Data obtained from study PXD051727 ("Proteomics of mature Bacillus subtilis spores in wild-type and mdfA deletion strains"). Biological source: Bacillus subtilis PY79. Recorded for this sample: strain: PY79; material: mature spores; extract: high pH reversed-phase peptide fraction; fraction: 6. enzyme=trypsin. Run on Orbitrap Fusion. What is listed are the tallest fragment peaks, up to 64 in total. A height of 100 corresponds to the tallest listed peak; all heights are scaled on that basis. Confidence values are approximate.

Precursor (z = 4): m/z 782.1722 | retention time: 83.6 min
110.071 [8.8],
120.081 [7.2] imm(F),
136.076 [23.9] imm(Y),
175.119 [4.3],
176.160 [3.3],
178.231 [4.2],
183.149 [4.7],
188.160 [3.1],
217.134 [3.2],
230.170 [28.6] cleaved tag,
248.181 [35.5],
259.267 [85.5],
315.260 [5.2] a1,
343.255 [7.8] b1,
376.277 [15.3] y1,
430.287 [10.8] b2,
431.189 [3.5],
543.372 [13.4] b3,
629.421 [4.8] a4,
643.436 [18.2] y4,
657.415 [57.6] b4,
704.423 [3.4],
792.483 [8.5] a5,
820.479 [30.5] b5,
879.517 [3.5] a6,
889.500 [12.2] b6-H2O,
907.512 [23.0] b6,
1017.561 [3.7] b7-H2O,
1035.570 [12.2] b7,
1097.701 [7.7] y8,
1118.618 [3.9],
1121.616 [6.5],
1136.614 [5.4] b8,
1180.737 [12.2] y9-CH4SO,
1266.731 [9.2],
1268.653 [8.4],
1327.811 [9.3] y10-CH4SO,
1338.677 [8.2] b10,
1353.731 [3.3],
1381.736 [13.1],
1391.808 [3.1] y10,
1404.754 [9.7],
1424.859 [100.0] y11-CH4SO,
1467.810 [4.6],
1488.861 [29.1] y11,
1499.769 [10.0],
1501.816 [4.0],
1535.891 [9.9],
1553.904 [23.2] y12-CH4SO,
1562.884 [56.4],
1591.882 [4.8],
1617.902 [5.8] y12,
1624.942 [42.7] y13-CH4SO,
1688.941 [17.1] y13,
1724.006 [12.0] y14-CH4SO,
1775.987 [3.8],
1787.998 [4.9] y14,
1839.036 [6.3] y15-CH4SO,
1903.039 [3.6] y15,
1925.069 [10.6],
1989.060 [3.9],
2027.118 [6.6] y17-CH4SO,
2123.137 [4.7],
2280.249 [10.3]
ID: (tmt)-ISLNYSQTSDVAEPFM(ox)NALRPGIK(tmt)
Estimated confidence: near certain
Close rivals: none in contention
Mods: a TMT 6/10/11-plex tag on the N-terminus, oxidation on M16 and a TMT 6/10/11-plex tag on K24
Elemental formula: C133[13C]8H227N33[15N]2O42S
Precursor error: -1.1 ppm
Backbone bonds with an ion: 17 of 23
From protein: Putative cysteine desulfurase IscS 2 (iscS2, O34874)
Location: 351-374
Species: Bacillus subtilis
Observed mass: 3124.660 Da